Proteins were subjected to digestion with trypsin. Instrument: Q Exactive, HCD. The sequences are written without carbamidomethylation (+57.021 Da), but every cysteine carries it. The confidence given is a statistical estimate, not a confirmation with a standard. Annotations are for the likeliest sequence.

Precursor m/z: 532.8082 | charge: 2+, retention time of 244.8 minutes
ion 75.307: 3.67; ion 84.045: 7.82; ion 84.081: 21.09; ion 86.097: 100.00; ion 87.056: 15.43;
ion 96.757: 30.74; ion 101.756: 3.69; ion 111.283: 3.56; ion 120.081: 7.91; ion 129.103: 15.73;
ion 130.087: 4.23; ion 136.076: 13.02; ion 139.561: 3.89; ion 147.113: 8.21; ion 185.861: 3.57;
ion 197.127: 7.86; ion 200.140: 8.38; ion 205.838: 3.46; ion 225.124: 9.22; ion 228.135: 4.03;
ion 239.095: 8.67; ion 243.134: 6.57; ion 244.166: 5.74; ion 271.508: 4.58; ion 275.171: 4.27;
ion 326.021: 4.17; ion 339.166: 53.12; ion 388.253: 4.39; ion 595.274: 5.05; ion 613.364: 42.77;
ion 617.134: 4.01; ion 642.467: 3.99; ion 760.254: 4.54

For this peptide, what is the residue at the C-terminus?
That is lysine (K).

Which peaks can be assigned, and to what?
86.097 [immonium L/I]; 339.166 [b(3)]; 613.364 [y(5)]; 84.081 [immonium K-NH3]; 129.103 [y(1)-H2O]; 87.056 [immonium N]; 225.124 [b(2)]; 200.140 [internal-LN-CO]; 147.113 [y(1)]; 197.127 [a(2)]; 84.045 [a(1)]; 388.253 [y(3)]; 275.171 [y(2)]; 130.087 [y(1)-NH3]; 228.135 [internal-LN]

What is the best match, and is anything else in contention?
[Gln->pyro-Glu]-QLNLPQIQK
Assignment confidence: 0.99
Not ruled out: -